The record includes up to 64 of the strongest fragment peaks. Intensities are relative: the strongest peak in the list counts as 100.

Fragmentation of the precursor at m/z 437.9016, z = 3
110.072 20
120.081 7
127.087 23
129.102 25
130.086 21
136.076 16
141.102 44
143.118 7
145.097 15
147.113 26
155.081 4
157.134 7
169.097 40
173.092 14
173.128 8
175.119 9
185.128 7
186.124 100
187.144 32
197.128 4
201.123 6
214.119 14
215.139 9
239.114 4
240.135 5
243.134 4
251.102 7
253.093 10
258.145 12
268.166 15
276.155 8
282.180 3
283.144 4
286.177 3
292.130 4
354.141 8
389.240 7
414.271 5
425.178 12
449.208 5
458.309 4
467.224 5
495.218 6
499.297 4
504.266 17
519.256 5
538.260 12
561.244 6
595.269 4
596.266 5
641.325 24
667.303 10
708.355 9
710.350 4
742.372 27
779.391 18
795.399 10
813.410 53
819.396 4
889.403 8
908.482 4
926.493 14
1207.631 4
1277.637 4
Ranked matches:
- NVATIATHDLEK (prob. 99%)
Mods: none | Elemental formula: C56H94N16O20 | Calculated monoisotopic mass: 1310.6830 Da | Backbone bonds with an ion: 9 of 11 | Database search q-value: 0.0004 | Neutral mass: 1310.683 Da | Residues the ladder does not order: N1-V2, A3-T4
Marked peaks:
186.12,a2
813.41,y7
187.14,TI-CO internal
742.37,y6
147.11,y1
129.10,y1-H2O
641.33,y5
130.09,y1-NH3
110.07,H immonium
504.27,y4
145.10,AT-CO internal
268.17,ATI-H2O internal
926.49,y8
173.09,AT internal
214.12,b2
425.18,ATHD internal
258.15,y2-H2O
253.09,HD internal
795.40,y7-H2O
215.14,TI internal
276.16,y2
354.14,THD internal
389.24,y3
157.13,IA-CO internal
185.13,IA internal
495.22,HDLE internal
467.22,THDL internal
243.13,LE internal
239.11,TH internal
155.08,AT-H2O internal
197.13,TI-H2O internal
908.48,y8-H2O
286.18,ATI internal

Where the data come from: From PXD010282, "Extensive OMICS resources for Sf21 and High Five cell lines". The study's record names Spodoptera frugiperda and Trichoplusia ni. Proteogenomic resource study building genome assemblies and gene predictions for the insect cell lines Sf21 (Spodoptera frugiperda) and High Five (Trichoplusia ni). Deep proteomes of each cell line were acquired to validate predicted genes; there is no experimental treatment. Sample conditions: strain: Sf21; material: cells; extract: tryptic peptides, high pH reversed-phase prefractionated; method: MaxQuant Andromeda peak list, HCD FTMS. The protein sample was treated with trypsin for digestion. The software merged each recognised isotope cluster into one peak at charge 1.